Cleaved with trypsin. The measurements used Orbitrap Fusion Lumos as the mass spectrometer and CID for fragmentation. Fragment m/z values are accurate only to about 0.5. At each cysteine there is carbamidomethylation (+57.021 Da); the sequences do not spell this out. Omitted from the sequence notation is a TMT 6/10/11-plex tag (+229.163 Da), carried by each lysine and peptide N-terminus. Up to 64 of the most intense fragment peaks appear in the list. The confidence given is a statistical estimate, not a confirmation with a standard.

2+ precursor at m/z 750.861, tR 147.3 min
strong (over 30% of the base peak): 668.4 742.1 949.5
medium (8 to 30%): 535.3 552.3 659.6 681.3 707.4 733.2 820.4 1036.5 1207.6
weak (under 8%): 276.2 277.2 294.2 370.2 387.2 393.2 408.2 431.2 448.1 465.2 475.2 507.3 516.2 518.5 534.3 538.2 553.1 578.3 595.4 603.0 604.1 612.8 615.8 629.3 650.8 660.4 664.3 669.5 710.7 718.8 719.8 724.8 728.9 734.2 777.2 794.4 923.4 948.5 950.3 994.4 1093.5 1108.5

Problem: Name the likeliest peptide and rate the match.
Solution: YNAELESGNQF (near certain, 99%)

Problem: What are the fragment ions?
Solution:
| m/z | ion |
|---|---|
| 276.2 | y_2-H2O |
| 294.2 | y_2 |
| 408.2 | y_3 |
| 448.1 | y_4-NH3 |
| 465.2 | y_4 |
| 535.3 | y_5-NH3 |
| 552.3 | y_5 |
| 553.1 | y_5 M+1 |
| 578.3 | b_3 |
| 664.3 | y_6-NH3 |
| 681.3 | y_6 |
| 707.4 | b_4 |
| 742.1 | p-H2O^2 |
| 794.4 | y_7 |
| 820.4 | b_5 |
| 949.5 | b_6 |
| 950.3 | b_6 M+1 |
| 1036.5 | b_7 |
| 1093.5 | b_8 |
| 1207.6 | b_9 |

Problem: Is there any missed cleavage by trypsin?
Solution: No site was missed.

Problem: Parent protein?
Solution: T-kininogen 1 (Map1, P01048), residues 44 to 54 (other genes whose proteins hold it: 5).

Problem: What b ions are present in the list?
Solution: b3, b4, b5, b6, b7, b8 and b9.